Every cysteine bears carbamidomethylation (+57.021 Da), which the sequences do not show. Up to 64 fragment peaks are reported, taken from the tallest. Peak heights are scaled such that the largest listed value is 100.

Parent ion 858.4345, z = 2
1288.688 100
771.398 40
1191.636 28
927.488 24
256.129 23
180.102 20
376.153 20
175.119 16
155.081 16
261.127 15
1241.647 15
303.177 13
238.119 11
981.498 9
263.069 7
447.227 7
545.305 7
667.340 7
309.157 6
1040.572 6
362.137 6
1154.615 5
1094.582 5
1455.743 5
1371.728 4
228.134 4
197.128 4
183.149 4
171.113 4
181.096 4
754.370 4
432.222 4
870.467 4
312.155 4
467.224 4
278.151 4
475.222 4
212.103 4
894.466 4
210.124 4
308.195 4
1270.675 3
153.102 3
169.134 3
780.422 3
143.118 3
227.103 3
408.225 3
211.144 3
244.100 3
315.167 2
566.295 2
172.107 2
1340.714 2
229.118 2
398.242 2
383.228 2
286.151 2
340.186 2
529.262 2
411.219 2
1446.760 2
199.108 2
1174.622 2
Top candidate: LM[Oxidation]DVSNLGVPEIEQR
ID confidence: high
Modified residues: oxidation on M2 | Chemical formula: C72H122N20O26S | Monoisotopic mass: 1714.8560 Da | Explained intensity: 40% | Cleavages seen: 12 of 14 | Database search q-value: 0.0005 | Neutral mass: 1714.854 Da
Identified fragments: 175.119 y1+, 197.128 b2-CH4SO+, 261.127 b2+, 286.151 y2-NH3+, 303.177 y2+, 312.155 b3-CH4SO+, 315.167 int(SNL), 340.186 int(PEI), 362.137 int(M[Oxidation]DV), 376.153 b3+, 432.222 y3+, 447.227 a4+, 475.222 b4+, 545.305 y4+, 754.370 y6-NH3+, 771.398 y6+, 870.467 y7+, 927.488 y8+, 1040.572 y9+, 1154.615 y10+, 1241.647 y11+, 1340.714 y12+, 1455.743 y13+

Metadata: The study's record names Spodoptera frugiperda and Trichoplusia ni. The sample: strain: Sf21; material: cells; extract: tryptic peptides, high pH reversed-phase prefractionated; method: MaxQuant Andromeda peak list, HCD FTMS. Cleavage enzyme: trypsin. Charge deconvolution was applied to those fragments whose charge was readable.